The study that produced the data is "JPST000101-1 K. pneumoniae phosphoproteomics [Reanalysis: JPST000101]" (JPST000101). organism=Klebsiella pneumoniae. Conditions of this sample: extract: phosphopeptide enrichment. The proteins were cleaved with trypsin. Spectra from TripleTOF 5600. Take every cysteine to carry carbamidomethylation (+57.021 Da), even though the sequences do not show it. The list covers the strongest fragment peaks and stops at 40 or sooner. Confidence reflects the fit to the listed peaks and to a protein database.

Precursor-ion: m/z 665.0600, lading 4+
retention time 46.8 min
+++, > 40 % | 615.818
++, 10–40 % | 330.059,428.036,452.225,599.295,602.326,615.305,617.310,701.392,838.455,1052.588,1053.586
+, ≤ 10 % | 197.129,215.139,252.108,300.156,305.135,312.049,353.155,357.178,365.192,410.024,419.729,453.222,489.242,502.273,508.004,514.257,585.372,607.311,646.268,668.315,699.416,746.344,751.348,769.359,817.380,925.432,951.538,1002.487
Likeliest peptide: HNLPHNSLNFVFHGGSGSS(+79.97)AQEIK 0.35; alternatively HNLPHNSLNFVFHGGSGS(+79.97)SAQEIK 0.30; alternatively HNLPHNSLNFVFHGGS(+79.97)GSSAQEIK 0.25
Peak identities for the first candidate:
b5: 599.295
b5 2+: 300.156
b3: 365.192
b9 2+: 514.257
b2: 252.108
b6 2+: 357.178
y11-H3PO4: 1002.487
Probable second peptide in the scan: HSQVFSTAEDNQSAVTIHVLQGER, 4+, precursor 664.08. Ions: b3 353.155, b4 452.225, y4 489.242, y5 602.326, y6 701.392, y7 838.455, y8 951.538, y9 1052.588